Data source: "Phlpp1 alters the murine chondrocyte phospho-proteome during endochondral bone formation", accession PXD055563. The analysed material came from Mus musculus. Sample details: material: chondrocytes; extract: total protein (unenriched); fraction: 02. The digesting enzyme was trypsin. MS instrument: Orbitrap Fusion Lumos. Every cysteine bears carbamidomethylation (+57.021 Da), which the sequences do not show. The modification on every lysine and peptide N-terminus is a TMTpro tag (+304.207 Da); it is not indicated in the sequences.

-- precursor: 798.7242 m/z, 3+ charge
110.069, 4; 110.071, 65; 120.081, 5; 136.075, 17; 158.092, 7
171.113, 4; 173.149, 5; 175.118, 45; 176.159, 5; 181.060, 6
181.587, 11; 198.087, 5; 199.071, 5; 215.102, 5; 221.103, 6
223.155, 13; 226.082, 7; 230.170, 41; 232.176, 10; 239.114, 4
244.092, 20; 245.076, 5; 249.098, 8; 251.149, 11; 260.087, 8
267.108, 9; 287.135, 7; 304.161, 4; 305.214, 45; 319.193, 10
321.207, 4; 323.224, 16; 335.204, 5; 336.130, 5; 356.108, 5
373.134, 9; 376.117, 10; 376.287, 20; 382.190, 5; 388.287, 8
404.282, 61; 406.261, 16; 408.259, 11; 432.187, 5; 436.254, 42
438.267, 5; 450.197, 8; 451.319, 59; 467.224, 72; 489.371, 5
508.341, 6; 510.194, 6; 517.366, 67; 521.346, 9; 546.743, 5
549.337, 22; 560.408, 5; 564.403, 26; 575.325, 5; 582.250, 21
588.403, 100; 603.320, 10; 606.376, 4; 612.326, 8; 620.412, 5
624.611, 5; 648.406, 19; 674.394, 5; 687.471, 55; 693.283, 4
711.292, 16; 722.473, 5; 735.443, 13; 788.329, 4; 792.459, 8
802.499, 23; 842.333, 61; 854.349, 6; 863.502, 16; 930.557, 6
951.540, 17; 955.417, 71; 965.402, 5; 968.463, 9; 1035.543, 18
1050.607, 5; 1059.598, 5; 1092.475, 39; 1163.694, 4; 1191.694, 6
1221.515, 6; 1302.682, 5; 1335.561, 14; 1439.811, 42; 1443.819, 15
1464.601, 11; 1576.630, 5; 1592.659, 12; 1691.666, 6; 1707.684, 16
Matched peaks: 588.403 b3, 467.224 y3, 955.417 y7, 517.366 b2, 110.071 imm(H), 404.282 b1, 842.333 y6, 687.471 b4, 175.118 y1, 305.214 intact tag, 1092.475 y8, 802.499 b5, 582.250 y4, 244.092 int. N[Deamidated]Q, 376.287 a1, 136.075 imm(Y), 711.292 y5, 1707.684 y13, 1335.561 y10, 223.155 int. HL-CO, 1592.659 y12, 251.149 int. HL, 1464.601 y11, 376.117 int. MED, 267.108 int. EH, 373.134 int. N[Deamidated]QE, 249.098 int. EH-H2O, 450.197 y3-NH3, 158.092 y1-NH3, 287.135 y2-NH3, 1221.515 y9, 930.557 b6, 510.194 int. ENEH, 854.349 y13^2, 560.408 a3, 546.743 y8^2, 215.102 int. VN[Deamidated], 489.371 a2, 1302.682 b9, 382.190 int. HLM, 1059.598 b7, 245.076 int. ED, 239.114 int. EH-CO, 171.113 int. AV, 304.161 y2, 693.283 y5-H2O
Proposed peptide: VLAVN[Deamidated]QENEHLMEDYER
Certainty: 0.99
Mods: deamidation on N5
Share of listed intensity explained: 62%
Backbone bonds with an ion: 16 of 16
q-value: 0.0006
Organism: Mus musculus
Precursor neutral mass: 2393.151 Da